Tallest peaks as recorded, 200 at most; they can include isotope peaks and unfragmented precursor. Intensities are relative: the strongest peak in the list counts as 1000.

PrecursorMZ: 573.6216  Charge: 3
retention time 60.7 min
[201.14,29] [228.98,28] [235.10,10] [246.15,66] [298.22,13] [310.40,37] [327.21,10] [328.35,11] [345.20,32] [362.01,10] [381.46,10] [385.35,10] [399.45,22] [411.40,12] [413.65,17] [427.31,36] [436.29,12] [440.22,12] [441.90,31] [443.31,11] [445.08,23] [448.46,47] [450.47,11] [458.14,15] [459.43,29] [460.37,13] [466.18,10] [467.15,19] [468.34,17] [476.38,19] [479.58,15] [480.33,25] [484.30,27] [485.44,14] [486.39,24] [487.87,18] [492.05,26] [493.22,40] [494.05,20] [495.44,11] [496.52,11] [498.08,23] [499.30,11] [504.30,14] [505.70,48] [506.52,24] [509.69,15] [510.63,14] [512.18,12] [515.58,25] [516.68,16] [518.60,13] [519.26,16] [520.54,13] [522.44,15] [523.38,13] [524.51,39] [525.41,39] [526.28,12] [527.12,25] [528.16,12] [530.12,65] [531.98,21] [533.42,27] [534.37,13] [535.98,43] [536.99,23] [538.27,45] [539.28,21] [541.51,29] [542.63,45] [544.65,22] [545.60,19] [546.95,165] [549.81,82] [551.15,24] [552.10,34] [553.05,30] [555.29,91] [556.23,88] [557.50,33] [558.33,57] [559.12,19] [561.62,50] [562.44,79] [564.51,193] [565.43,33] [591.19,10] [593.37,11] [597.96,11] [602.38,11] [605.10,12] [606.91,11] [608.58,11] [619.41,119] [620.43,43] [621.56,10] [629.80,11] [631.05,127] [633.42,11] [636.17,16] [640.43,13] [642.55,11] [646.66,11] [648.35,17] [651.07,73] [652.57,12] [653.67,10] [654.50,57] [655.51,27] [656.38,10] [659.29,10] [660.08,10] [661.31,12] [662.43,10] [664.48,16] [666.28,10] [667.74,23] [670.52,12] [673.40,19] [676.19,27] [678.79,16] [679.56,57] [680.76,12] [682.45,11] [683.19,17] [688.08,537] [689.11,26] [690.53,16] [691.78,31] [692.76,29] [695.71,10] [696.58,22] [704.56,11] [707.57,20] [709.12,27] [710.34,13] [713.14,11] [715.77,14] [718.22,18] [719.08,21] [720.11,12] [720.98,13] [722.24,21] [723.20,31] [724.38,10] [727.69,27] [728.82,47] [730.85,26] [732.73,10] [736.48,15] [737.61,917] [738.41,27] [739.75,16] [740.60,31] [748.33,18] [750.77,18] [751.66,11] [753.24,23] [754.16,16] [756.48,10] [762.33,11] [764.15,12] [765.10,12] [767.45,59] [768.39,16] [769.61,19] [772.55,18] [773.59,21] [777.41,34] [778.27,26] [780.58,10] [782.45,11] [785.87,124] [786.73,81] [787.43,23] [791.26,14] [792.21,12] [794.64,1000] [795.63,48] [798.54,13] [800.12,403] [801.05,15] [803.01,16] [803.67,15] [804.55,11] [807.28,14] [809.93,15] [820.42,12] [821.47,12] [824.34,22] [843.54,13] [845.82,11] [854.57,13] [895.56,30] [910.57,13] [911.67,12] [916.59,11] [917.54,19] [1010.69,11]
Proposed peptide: MNVNIHDKIENYTK - confident
Mods: none; Formula: C74H119N21O24S; Precursor error: -1.6 ppm; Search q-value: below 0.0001; Protein match: Pyruvate flavodoxin ferredoxin oxidoreductase, alpha subunit (porA, A0A0H3K8F3); Residues: 547-560; Residues whose order the peaks leave open: I5-D7, E10-K14
Assignments: 654.50: y5, 767.45: y6 +I, 895.56: y7 +K, 631.05: y10++ +IHD, 688.08: y11++ +N, 737.61: y12++ +V, 794.64: y13++ +N, 246.15: b2 +MN, 345.20: b3 +V, 824.34: b7, 555.29: b5-NH3, 785.87: y13-H2O++ or y13-NH3++, 655.51: y5 isotope, 768.39: y6 isotope

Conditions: Taxon: Staphylococcus aureus subsp. aureus str. Newman. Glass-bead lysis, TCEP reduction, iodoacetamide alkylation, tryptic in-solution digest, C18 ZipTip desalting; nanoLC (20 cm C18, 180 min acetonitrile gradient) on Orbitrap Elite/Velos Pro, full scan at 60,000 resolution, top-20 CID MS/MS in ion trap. Digestion: trypsin. The peptide ions were fragmented by CID. Fragment masses are of low resolution, good to about 0.5 m/z.